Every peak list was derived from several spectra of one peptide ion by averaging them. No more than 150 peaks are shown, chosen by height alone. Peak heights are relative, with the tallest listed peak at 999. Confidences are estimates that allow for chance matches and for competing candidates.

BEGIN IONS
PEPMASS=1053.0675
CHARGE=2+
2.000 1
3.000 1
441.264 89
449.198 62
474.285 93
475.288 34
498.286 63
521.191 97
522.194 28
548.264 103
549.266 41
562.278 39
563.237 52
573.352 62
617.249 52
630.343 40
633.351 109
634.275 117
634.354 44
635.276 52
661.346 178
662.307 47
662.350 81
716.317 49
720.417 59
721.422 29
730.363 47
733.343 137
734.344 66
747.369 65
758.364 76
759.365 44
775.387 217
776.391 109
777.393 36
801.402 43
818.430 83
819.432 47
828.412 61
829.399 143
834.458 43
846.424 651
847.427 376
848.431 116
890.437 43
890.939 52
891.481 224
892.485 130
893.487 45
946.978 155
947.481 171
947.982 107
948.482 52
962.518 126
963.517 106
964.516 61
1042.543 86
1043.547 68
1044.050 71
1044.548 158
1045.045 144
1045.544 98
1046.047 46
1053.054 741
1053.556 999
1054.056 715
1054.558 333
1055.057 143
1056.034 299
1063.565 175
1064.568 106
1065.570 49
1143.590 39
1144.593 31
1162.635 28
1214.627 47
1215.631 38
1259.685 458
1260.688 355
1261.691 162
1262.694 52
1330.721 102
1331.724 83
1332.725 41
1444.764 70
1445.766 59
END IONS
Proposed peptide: IVLDGYNAPVTAGNFVDLVK
Confidence: 99%
Mods: none
Elemental formula: C97H153N23O29
Explained intensity: 86%
Bonds covered: 15 of 19
Order not fixed by the main ion series: I1-V2, D17-K20
Ions assigned: 441.264 = b4, 449.198 = int LDGY, 474.285 = y4, 475.288 = y4 13C, 498.286 = b5, 573.352 = y5, 630.343 = y12^2, 633.351 = a6, 634.354 = a6 13C, 661.346 = b6, 662.350 = b6 13C, 720.417 = y6, 721.422 = y6 13C, 758.364 = b7-17, 759.365 = b7-17 13C, 775.387 = b7, 776.391 = b7 13C, 777.393 = b7 13C2, 818.430 = a8, 819.432 = a8 13C, 828.412 = b8-18, 829.399 = b8-17, 834.458 = y7, 846.424 = b8, 847.427 = b8 13C, 848.431 = b8 13C2, 890.437 = y17^2, 890.939 = y17^2 13C, 891.481 = y8, 892.485 = y8 13C, 893.487 = y8 13C2, 946.978 = y18^2, 947.481 = y18^2 13C, 947.982 = y18^2 13C2, 948.482 = y18^2 13C3, 962.518 = y9, 963.517 = y9 13C, 964.516 = y9 13C2, 1042.543 = b10, 1043.547 = b10 13C, 1044.548 = parent-17^2, 1045.045 = parent-17^2 13C, 1045.544 = parent-17^2 13C2, 1046.047 = parent-17^2 13C3, 1053.054 = parent^2, 1053.556 = parent^2 13C, 1054.056 = parent^2 13C2, 1054.558 = parent^2 13C3, 1063.565 = y10, 1064.568 = y10 13C, 1065.570 = y10 13C2, 1143.590 = b11, 1144.593 = b11 13C, 1162.635 = y11, 1214.627 = b12, 1215.631 = b12 13C, 1259.685 = y12, 1260.688 = y12 13C, 1261.691 = y12 13C2, 1262.694 = y12 13C3, 1330.721 = y13, 1331.724 = y13 13C, 1332.725 = y13 13C2, 1444.764 = y14, 1445.766 = y14 13C

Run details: Sample: Zea mays. The peptide ions were fragmented by CID.